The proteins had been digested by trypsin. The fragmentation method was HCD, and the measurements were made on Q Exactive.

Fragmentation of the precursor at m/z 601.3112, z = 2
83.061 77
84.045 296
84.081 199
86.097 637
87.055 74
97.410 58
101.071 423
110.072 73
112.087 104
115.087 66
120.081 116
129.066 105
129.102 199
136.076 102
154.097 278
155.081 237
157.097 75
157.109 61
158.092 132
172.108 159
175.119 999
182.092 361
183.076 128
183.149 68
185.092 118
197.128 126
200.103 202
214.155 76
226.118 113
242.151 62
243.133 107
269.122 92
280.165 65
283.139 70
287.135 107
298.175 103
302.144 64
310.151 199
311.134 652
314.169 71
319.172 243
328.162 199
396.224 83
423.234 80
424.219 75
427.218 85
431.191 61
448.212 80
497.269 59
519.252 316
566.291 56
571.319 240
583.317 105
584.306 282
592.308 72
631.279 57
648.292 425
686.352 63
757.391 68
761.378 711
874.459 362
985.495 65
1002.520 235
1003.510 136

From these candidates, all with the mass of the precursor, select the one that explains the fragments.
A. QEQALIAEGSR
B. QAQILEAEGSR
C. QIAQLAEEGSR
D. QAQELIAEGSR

Best fit: B
Matched b and y ions: 4 for A, 10 for B, 6 for C and 8 for D.

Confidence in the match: very high, 99%
Ions assigned: 84.045 -> immonium E-H2O, 86.097 -> immonium L/I, 101.071 -> a1, 112.087 -> immonium R-NH3, 157.109 -> y1-H2O, 158.092 -> y1-NH3, 172.108 -> a2, 175.119 -> y1, 182.092 -> b2-H2O, 183.076 -> b2-NH3, 200.103 -> b2, 214.155 -> int. QI-CO, 242.151 -> int. QI, 243.133 -> int. LE, 302.144 -> y3-NH3, 310.151 -> b3-H2O, 311.134 -> b3-NH3, 314.169 -> int. LEA, 319.172 -> y3, 328.162 -> b3, 423.234 -> b4-H2O, 424.219 -> b4-NH3, 431.191 -> y4-NH3, 448.212 -> y4, 519.252 -> y5, 592.308 -> precursor-H2O(2+), 648.292 -> y6, 761.378 -> y7, 874.459 -> y8, 985.495 -> y9-NH3, 1002.520 -> y9